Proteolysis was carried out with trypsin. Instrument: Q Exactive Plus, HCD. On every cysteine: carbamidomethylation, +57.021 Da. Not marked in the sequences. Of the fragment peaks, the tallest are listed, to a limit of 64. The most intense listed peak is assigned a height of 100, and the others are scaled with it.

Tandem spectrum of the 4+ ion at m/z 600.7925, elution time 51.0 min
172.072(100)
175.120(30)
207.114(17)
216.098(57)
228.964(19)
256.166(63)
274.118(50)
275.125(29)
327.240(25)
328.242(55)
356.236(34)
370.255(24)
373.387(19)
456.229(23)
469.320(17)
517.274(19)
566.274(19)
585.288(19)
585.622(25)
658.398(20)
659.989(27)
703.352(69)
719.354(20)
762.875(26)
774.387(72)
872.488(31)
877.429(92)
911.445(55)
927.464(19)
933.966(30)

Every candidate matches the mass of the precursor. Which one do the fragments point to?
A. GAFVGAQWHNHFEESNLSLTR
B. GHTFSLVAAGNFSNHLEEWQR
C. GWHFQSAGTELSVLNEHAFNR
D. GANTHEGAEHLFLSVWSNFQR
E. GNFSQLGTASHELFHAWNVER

Answer: E
The b and y ions that match come to 1 for A, 1 for B, 1 for C, 1 for D and 13 for E.

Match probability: 0.99
Fragment matches: 175.120 = y1 | 517.274 = y4 | 703.352 = y5 | 774.387 = y6 | 911.445 = y7 | 456.229 = y7++ | 719.354 = y11++ | 762.875 = y12++ | 566.274 = y14+++ | 877.429 = y15++ | 585.288 = y15+++ | 933.966 = y16++ | 172.072 = b2 | 216.098 = int. SQ | 585.622 = y15+++ isotope